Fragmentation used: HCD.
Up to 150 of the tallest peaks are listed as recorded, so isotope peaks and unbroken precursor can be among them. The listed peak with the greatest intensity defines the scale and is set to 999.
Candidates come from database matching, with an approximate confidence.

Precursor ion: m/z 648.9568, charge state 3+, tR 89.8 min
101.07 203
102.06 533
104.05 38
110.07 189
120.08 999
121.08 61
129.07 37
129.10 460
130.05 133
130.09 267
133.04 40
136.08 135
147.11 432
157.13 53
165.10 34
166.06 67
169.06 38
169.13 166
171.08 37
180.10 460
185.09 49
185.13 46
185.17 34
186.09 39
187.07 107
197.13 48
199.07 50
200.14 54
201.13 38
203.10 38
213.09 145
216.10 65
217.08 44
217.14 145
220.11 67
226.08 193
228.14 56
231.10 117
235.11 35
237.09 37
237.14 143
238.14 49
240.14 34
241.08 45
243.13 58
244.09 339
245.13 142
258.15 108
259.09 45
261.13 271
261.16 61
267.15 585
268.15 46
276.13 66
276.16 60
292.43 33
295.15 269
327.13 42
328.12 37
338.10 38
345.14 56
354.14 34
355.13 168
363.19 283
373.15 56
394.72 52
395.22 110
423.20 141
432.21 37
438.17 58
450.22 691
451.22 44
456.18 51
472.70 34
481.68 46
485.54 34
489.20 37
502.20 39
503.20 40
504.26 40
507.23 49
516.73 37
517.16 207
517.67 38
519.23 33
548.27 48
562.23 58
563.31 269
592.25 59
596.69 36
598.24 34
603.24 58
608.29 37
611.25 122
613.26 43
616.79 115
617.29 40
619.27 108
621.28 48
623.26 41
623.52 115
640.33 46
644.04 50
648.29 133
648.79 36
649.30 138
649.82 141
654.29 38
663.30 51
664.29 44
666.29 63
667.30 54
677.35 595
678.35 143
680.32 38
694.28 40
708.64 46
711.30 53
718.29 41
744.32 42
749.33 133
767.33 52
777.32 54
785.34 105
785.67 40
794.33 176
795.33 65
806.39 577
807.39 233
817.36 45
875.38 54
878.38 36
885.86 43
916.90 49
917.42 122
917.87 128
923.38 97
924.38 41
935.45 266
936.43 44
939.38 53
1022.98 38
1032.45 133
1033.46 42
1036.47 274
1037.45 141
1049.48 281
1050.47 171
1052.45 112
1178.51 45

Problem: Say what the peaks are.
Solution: imm(F) 120.08; y4 450.22; y6 677.35; a2 267.15; y7 806.39; imm(E) 102.06; y1-H2O 129.10; y1 147.11; int. EN 244.09; y3 363.19; y9 1049.48; y5 563.31; b2 295.15; y1-NH3 130.09; y8 935.45; y7 13C 807.39; imm(Q) 101.07; int. EN-H2O 226.08; int. ET-H2O 213.09; y6 13C 678.35; b3 423.20; b7-H2O 749.33; y9-NH3 1032.45; y8-H2O 917.42; int. ET 231.10; y2-H2O 258.15; int. GE 187.07; int. FQ 276.13; int. EN-CO 216.10; b6 666.29; imm(F) 13C 121.08; y2 276.16; int. TEN 345.14; int. NL 228.14; int. NL-CO 200.14; b7 767.33; int. SE-H2O 199.07; a2 13C 268.15; y15-NH3²⁺ 817.36; int. EE-H2O 241.08; int. EE 259.09; y10 1178.51; y4 13C 451.22; int. SE 217.08; y9-NH3 13C 1033.46; int. TEN-H2O 327.13; int. ET-CO 203.10; int. GE-H2O 169.06; int. LS 201.13; y4-H2O 432.21; y9-NH3²⁺ 516.73; b8-H2O 878.38

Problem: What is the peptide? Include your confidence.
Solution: FFQGGETENEENLSSEK
Probability correct: 0.99

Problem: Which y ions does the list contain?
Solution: y1, y2, y3, y4, y5, y6, y7, y8, y9 and y10.

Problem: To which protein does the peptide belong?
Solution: Protein transport protein Sec16A (SEC16A, O15027), residues 375 to 391.